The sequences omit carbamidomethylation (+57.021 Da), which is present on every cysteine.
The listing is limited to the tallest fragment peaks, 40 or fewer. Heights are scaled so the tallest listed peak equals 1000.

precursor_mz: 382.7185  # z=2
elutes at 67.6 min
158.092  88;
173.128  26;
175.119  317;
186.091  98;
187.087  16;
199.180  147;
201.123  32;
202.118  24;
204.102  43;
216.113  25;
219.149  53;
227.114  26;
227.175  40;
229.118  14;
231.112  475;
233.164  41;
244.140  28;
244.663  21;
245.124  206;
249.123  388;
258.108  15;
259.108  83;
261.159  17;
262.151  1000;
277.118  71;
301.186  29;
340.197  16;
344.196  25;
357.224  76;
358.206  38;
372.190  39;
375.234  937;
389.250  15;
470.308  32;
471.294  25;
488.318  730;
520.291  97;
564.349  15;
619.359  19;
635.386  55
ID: KSSSISR [likely, 70%]; else anything else [unlikely, 30%]
Peak labels:
158.092  88 y1-NH3;
173.128  26 SI-CO internal;
175.119  317 y1;
186.091  98 unknown;
187.087  16 b4-NH3 2+;
199.180  147 unknown;
201.123  32 SI internal;
202.118  24 unknown;
204.102  43 unknown;
216.113  25 unknown;
219.149  53 unknown;
227.114  26 unknown;
227.175  40 unknown;
229.118  14 unknown;
231.112  475 unknown;
233.164  41 unknown;
244.140  28 y2-H2O;
244.663  21 unknown;
245.124  206 y2-NH3;
249.123  388 unknown;
258.108  15 unknown;
259.108  83 unknown;
261.159  17 unknown;
262.151  1000 y2;
277.118  71 unknown;
301.186  29 unknown;
340.197  16 unknown;
344.196  25 unknown;
357.224  76 y3-H2O;
358.206  38 y3-NH3;
372.190  39 b4-H2O;
375.234  937 y3;
389.250  15 unknown;
470.308  32 unknown;
471.294  25 unknown;
488.318  730 unknown;
520.291  97 unknown;
564.349  15 unknown;
619.359  19 unknown;
635.386  55 unknown

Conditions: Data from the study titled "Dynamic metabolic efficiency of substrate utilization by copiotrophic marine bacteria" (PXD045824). Species listed for the study: Alteromonas macleodii and Ruegeria pomeroyi DSS-3. Experimental condition: strain: DSS-3; material: cells; medium: acetate. Peptides were generated by digestion with trypsin. The measurements were made on Orbitrap Fusion.